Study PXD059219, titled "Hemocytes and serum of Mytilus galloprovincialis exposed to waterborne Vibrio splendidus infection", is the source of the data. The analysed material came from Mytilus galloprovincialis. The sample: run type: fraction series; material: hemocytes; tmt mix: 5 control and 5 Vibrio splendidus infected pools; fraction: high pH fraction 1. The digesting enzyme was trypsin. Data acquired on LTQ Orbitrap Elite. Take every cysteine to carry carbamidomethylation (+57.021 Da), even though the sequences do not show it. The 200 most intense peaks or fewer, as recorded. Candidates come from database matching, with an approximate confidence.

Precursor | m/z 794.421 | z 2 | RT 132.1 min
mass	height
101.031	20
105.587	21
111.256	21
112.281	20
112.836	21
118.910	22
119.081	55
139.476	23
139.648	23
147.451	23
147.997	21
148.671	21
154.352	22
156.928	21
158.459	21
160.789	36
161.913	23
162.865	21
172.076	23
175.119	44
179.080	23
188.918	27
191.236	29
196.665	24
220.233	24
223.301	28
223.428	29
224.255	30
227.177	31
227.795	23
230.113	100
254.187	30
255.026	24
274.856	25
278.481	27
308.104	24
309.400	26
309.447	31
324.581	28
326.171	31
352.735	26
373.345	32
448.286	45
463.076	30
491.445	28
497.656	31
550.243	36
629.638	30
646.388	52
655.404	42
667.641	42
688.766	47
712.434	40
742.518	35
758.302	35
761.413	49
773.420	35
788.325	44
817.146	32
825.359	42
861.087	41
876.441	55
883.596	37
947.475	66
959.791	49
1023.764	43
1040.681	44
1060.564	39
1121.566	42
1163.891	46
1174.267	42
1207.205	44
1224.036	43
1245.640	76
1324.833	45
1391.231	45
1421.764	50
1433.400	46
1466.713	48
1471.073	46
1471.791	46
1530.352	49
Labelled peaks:
* 175.119 = y1 +R
* 646.388 = y6
* 761.413 = y7 +D
* 876.441 = y8 +D
* 947.475 = y9 +A
* 1060.564 = y10 +L
* 1245.640 = y12 +AN
* 230.113 = b2 +TQ
* 326.171 = b3-NH3
What it could be:
#1 TQLANLADDIGTSIR (confidence 99%)
Modifications: none; Share of listed intensity explained: 18%; Bond coverage: 8 of 14